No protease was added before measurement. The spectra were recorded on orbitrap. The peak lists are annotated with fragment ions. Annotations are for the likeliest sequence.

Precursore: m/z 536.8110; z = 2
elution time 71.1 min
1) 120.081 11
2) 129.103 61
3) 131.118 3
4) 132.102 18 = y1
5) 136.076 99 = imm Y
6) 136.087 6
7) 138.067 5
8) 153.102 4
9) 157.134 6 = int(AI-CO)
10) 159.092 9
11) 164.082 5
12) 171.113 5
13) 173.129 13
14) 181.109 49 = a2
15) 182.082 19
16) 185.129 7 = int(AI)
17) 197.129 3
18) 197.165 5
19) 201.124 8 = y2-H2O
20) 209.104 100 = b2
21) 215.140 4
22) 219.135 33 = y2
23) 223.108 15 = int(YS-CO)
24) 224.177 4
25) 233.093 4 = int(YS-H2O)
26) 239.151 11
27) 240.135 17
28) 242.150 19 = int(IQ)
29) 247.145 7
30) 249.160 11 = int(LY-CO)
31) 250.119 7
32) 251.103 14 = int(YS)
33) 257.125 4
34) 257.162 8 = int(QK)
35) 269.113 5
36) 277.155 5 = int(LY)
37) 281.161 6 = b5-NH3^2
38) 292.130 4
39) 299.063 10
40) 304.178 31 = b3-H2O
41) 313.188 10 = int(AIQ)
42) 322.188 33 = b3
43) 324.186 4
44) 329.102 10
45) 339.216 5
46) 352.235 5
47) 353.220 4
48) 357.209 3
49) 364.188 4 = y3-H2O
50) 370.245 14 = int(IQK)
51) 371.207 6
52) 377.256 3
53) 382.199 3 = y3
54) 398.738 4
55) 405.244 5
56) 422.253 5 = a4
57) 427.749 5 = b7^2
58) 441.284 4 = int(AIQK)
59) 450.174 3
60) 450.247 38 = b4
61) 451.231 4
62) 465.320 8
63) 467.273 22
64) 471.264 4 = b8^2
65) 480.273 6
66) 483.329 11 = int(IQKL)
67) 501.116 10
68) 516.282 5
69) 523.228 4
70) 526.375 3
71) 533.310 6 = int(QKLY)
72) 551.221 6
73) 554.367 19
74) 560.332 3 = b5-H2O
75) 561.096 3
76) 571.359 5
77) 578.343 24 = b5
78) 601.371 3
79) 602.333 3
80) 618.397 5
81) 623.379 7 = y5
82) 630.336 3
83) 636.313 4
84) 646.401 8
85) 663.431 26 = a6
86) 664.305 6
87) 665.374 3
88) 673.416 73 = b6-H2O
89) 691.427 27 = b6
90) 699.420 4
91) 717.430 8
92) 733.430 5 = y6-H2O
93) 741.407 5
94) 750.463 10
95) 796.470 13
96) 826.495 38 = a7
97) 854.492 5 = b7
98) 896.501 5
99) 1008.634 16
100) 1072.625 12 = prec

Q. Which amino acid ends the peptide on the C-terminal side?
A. The residue is leucine or isoleucine (L/I).

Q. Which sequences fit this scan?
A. HAIQKLYSL
How sure: 99%

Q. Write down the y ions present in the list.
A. y1, y2, y3 and y5.